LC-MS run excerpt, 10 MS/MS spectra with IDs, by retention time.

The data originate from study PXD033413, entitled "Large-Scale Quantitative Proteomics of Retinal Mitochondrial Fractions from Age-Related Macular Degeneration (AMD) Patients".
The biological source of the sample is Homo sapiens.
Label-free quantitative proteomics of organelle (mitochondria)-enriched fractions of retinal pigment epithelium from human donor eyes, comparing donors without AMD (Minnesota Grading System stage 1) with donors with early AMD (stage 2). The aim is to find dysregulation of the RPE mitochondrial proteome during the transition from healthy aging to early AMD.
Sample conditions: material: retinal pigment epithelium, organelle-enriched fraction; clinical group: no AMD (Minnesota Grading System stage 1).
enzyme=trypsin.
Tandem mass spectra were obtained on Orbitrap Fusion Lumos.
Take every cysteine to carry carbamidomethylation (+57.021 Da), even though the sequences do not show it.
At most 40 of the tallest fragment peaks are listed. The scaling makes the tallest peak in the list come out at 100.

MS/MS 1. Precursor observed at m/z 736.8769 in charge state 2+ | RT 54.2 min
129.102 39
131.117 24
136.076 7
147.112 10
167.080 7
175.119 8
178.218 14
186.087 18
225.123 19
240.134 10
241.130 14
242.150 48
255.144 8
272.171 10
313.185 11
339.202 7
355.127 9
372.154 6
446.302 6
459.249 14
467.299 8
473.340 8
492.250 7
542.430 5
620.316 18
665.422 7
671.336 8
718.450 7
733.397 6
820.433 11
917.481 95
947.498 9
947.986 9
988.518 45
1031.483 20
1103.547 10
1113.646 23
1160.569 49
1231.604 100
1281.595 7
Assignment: LQAGDAPSLGAGYPR - 99%
Peaks accounted for: 175.119 y1 +R, 272.171 y2 +P, 620.316 y6, 733.397 y7 +L, 820.433 y8 +S, 917.481 y9 +P, 459.249 y9^2+, 988.518 y10 +A, 1103.547 y11 +D, 1160.569 y12 +G, 1231.604 y13 +A, 242.150 b2 +LQ, 313.185 b3 +A, 255.144 y2-NH3, 225.123 b2-NH3, 186.087 internal GAG, 372.154 internal QAGD, 136.076 imm(Y)

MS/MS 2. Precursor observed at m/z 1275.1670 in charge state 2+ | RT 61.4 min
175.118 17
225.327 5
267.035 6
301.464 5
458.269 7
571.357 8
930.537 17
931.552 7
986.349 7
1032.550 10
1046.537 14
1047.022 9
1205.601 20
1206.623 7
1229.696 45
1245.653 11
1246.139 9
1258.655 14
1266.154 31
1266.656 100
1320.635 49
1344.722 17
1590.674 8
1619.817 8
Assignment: KMNLGVGAYRDDNGKPYVLPSVR - 90%
Peaks accounted for: 175.118 y1 +R, 458.269 y4 +PSV, 571.357 y5 +L, 930.537 y8 +PYV, 1229.696 y11 +NGK, 1344.722 y12 +D, 1205.601 b11, 1320.635 b12 +D, 1046.537 b19^2+, 1266.154 parent-H2O^2+, 1266.656 parent-NH3^2+

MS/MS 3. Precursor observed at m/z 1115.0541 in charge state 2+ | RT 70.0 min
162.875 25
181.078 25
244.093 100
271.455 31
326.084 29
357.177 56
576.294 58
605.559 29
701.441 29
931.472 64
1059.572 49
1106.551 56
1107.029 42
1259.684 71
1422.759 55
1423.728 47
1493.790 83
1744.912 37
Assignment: NELESYAYSLKNQIGDKEK - 90%
Peaks accounted for: 576.294 y5, 931.472 y8 +NQI, 1059.572 y9 +K, 1259.684 y11 +SL, 1422.759 y12 +Y, 1493.790 y13 +A, 244.093 b2 +NE, 357.177 b3 +L, 1106.551 parent-NH3^2+

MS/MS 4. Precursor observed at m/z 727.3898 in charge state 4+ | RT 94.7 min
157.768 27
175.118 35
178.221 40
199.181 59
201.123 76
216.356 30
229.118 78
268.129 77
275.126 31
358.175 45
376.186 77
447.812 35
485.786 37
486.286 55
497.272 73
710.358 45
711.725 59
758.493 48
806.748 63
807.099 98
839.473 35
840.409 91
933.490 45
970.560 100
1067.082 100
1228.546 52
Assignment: EVFLPSTPGLGMHVEVKDPDGKVVLSR - 90%
Peaks accounted for: 175.118 y1 +R, 758.493 y7, 970.560 y9 +PD, 485.786 y9^2+, 839.473 y15^2+, 933.490 y17^2+ +GM, 1067.082 y20^2+ +PGL, 711.725 y20^3+, 229.118 b2 +EV, 376.186 b3 +F, 358.175 b3-H2O, 201.123 a2, 497.272 internal PDGKV

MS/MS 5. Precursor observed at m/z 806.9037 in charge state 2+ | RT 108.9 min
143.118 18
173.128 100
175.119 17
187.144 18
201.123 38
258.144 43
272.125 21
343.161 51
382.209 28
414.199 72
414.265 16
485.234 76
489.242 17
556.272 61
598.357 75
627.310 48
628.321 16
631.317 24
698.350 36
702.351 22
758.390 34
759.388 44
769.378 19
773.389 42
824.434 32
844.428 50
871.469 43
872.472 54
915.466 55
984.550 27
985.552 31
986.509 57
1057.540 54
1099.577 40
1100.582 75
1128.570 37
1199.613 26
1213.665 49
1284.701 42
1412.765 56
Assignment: (+42.01)-GTAAAAAAAAAAAAAGEGAR - 99%
Peaks accounted for: 175.119 y1 +R, 489.242 y5, 631.317 y7 +AA, 702.351 y8 +A, 773.389 y9 +A, 844.428 y10 +A, 915.466 y11 +A, 986.509 y12 +A, 1057.540 y13 +A, 1128.570 y14 +A, 1199.613 y15 +A, 272.125 b3 +(+42.01)-GTA, 343.161 b4 +A, 414.199 b5 +A, 485.234 b6 +A, 556.272 b7 +A, 627.310 b8 +A, 698.350 b9 +A, 769.378 b10 +A
Likely co-fragmented peptide: TVGAALDILCPSGPIK (2+), giving 201.123 b2, 258.144 b3, 598.357 y6, 758.390 y7, 871.469 y8, 984.550 y9, 1099.577 y10

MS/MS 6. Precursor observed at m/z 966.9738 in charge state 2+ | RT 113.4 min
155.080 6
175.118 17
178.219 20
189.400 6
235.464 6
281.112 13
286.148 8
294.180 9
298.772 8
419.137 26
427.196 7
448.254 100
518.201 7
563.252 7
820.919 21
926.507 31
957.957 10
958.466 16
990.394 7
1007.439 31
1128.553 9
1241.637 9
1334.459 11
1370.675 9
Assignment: YEGGRELSDFISYLQR - 90%
Peaks accounted for: 175.118 y1 +R, 926.507 y7, 1128.553 y9 +SD, 1241.637 y10 +L, 1370.675 y11 +E, 820.919 y14^2+ +GGR, 563.252 b5, 1007.439 b9, 286.148 y2-NH3, 990.394 b9-NH3, 957.957 parent-H2O^2+, 958.466 parent-NH3^2+

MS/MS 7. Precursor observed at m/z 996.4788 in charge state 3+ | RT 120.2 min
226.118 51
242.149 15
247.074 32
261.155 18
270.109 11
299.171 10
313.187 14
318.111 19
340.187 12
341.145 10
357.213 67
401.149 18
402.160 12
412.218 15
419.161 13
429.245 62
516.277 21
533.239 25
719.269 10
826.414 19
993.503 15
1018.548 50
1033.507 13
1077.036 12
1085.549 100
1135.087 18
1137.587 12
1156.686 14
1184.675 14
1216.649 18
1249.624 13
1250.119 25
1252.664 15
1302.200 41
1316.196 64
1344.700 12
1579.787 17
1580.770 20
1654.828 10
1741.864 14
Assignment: MDATANDVPSPYEVRGFPTIYFSPANK - 90%
Peaks accounted for: 261.155 y2 +NK, 429.245 y4 +PA, 516.277 y5 +S, 826.414 y7 +YF, 1137.587 y10 +PTI, 993.503 y17^2+, 1085.549 y19^2+ +PS, 1135.087 y20^2+ +V, 1249.624 y22^2+ +ND, 247.074 b2 +MD, 318.111 b3 +A, 419.161 b4 +T, 719.269 b7 +AND, 412.218 y4-NH3, 1077.036 y19-NH3^2+, 401.149 b4-H2O, 402.160 internal TAND, 1250.119 y22^2+ M+1

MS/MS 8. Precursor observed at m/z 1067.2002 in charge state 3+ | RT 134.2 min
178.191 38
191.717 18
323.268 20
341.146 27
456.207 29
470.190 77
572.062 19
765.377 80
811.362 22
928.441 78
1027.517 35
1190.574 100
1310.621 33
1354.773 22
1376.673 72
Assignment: DPQEPIMKEEIFGPVLSVYVYPDDKYK - 90%
Peaks accounted for: 765.377 y6, 928.441 y7 +Y, 1027.517 y8 +V, 1190.574 y9 +Y, 1376.673 y11 +SV, 341.146 b3 +DPQ, 470.190 b4 +E, 811.362 b7 +PIM, 1310.621 b11, 456.207 y7-NH3^2+

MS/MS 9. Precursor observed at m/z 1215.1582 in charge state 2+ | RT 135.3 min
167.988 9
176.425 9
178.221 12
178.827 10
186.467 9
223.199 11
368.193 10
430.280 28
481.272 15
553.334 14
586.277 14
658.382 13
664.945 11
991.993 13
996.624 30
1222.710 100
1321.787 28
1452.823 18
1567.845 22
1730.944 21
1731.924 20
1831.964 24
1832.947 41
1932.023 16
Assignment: GINTLVTYDMVPEPKIIDAALR - 90%
Peaks accounted for: 430.280 y4, 658.382 y6 +ID, 996.624 y9 +PKI, 1222.710 y11 +PE, 1321.787 y12 +V, 1452.823 y13 +M, 1567.845 y14 +D, 1730.944 y15 +Y, 1831.964 y16 +T, 368.193 b4-H2O, 481.272 b5-H2O, 991.993 b18-NH3^2+

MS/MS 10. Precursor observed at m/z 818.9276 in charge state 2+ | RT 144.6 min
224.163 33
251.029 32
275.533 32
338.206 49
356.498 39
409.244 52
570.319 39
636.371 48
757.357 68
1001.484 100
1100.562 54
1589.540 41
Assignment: (-17.03)-QLIAQVMLYSQGFR - 90%
Peaks accounted for: 757.357 y6, 1001.484 y8 +ML, 1100.562 y9 +V, 338.206 b3 +(-17.03)-QLI, 409.244 b4 +A, 636.371 b6 +QV